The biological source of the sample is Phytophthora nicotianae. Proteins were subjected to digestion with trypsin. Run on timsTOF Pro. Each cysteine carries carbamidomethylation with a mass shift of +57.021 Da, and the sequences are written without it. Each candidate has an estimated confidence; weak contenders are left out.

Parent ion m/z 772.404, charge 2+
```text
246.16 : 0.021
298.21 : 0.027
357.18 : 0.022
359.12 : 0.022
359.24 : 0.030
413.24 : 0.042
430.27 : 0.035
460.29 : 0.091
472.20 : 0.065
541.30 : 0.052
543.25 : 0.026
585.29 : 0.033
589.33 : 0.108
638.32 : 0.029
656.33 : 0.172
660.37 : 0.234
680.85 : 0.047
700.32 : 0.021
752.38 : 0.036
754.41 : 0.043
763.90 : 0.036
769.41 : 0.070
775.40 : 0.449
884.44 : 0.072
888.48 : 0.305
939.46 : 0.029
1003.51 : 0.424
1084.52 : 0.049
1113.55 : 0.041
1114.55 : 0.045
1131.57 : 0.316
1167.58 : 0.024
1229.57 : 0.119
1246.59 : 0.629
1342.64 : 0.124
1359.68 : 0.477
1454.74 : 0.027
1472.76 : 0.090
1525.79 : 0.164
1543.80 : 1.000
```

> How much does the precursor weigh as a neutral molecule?
1542.793 Da, i.e. (m/z − 1.00728) × 2.

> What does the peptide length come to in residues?
Its length is 14 residues.

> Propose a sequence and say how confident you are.
ALIDQDLDAETIAR
Est. probability: 0.99
Other contenders: none close

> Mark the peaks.
246.16  y2+
359.24  y3+
460.29  y4+
589.33  y5+
660.37  y6+
775.40  y7+
888.48  y8+
1003.51  y9+
1131.57  y10+
1246.59  y11+
1359.68  y12+
1472.76  y13+
298.21  b3+
413.24  b4+
541.30  b5+
656.33  b6+
769.41  b7+
884.44  b8+
1084.52  b10+
1113.55  y10-H2O+
1114.55  y10-NH3+
1229.57  y11-NH3+
1342.64  y12-NH3+
1454.74  y13-H2O+
638.32  b6-H2O+
752.38  b7-NH3+
763.90  precursor-NH3++
1543.80  precursor+
357.18  int(IDQ)
359.12  int(DQD)
472.20  int(IDQD)

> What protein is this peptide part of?
ATP-dependent protease hslV (AM587_10007019, W2K7Q6), residues 176 to 189 (other genes whose proteins hold it: 2).